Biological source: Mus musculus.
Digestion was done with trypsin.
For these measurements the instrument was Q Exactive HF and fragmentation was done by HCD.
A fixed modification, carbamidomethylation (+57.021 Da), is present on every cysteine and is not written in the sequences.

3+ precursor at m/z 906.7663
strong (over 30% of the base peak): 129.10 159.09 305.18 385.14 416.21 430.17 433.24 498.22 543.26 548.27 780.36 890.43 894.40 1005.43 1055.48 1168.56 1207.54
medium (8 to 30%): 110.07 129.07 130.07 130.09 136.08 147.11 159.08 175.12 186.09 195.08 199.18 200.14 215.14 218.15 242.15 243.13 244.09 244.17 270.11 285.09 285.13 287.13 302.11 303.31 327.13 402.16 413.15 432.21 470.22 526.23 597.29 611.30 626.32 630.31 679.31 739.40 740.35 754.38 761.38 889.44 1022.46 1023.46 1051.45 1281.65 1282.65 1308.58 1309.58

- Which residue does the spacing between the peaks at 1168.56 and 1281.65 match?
  With a residue mass of 113.08, leucine or isoleucine (L/I) matches the gap of 113.09.

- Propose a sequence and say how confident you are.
  WDQLKPGDDIIETGQQNTMDQSAK
Assignment confidence: 99%

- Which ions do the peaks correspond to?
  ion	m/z
y(1)	147.11
y(2)	218.15
y(3)	305.18
y(4)	433.24
y(5)	548.27
y(6)	679.31
y(7)	780.36
y(8)	894.40
y(9)	1022.46
y(11)	1207.54
y(12)	1308.58
b(2)	302.11
b(3)	430.17
b(4)	543.26
b(9)	1055.48
b(10)	1168.56
b(11)	1281.65
y(1)-H2O	129.10
y(1)-NH3	130.09
y(2)-H2O	200.14
y(4)-NH3	416.21
y(9)-NH3	1005.43
b(3)-NH3	413.15
b(4)-NH3	526.23
int TG	159.08
int GQ	186.09
int IE-CO	215.14
int QL	242.15
int IE	243.13
int DQ	244.09
int PGD	270.11
int TGQ	287.13
int PGDD	385.14
int DQSA	402.16
int PGDDI	498.22
int PGDDII	611.30
immonium W	159.09
y(9) isotope	1023.46
b(11) isotope	1282.65
y(12) isotope	1309.58

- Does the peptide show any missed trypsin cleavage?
  Missed sites: 0.

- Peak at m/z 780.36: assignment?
  The ion at m/z 780.36 is y(7), corresponding to the last 7 residues (TMDQSAK), charge 1+.

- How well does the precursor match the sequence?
  Compared with the calculated m/z (906.7607), the error amounts to +6.2 ppm.